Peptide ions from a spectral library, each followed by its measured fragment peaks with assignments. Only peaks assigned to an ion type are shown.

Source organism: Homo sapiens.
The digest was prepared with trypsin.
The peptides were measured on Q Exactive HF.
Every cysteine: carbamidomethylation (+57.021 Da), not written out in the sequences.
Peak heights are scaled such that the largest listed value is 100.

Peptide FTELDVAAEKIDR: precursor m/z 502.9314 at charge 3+
120.081|100 "immonium F"
175.118|28 "y1"
221.127|27 "a2"
249.122|6 "b2"
340.151|4 "internal ELD-H2O"
358.158|58 "internal ELD"
360.155|5 "b3-H2O"
451.262|4 "y8²⁺"
629.831|6 "y11²⁺"
660.361|6 "y5"
731.405|24 "y6"
802.440|33 "y7"
901.508|11 "y8"
1016.533|18 "y9"
Confidence: 0.99